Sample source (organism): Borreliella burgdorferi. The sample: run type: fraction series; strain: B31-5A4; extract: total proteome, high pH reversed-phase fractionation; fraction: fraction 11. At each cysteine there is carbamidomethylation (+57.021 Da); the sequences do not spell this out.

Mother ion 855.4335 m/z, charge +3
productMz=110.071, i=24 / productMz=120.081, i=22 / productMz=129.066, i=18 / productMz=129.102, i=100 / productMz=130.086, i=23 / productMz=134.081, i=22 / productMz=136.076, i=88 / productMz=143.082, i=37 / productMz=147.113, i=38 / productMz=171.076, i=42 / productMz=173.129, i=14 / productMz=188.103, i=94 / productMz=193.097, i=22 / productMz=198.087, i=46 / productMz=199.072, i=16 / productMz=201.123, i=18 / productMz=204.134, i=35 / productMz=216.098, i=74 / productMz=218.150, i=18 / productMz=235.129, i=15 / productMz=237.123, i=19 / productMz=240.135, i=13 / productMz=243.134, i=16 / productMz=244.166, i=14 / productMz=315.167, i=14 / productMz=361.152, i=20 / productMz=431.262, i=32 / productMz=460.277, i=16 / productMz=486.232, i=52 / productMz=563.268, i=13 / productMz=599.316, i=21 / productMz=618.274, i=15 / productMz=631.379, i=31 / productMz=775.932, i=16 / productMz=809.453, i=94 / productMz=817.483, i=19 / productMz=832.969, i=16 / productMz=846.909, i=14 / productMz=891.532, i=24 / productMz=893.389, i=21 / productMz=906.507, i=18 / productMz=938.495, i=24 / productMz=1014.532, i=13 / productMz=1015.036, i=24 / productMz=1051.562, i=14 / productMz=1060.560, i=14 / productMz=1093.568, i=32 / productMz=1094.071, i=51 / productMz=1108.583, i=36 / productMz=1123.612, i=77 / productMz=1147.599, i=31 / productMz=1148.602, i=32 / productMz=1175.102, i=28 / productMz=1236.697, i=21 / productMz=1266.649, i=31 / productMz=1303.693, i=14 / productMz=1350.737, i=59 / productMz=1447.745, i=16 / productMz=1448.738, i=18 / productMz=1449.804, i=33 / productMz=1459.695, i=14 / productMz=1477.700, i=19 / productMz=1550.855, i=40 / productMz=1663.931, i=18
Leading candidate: NTYGTGCFLTVNIGKEPIISHDK (very strong)
Elemental formula: C113H178N30O36S
Mass error: +1.8 ppm
Share of listed intensity explained: 62%
Bond coverage: 14 of 22
Measured neutral mass: 2563.279 Da
Residues whose order the peaks leave open: N1-T2, G4-T5, G6-F8, G14-K15, P17-I18, S20-D22
Ion assignments: 129.102 -> y1-H2O, 809.453 -> y7, 188.103 -> a2, 136.076 -> Imm-Y, 1123.612 -> y10, 216.098 -> b2, 1350.737 -> y12, 486.232 -> y4, 1094.071 -> y20^2 iso1, 198.087 -> b2-H2O, 1550.855 -> y14, 147.113 -> y1, 1449.804 -> y13, 1093.568 -> y20^2, 1175.102 -> y21^2, 110.071 -> Imm-H, 1015.036 -> y18^2 iso1, 938.495 -> y8, 130.086 -> y1-NH3, 120.081 -> Imm-F, 1236.697 -> y11, 599.316 -> y5, 361.152 -> b3-H2O, 201.123 -> TV internal, 1663.931 -> y15, 199.072 -> b2-NH3, 775.932 -> y14^2, 173.129 -> TV-CO internal, 315.167 -> TVN internal, 1014.532 -> y18^2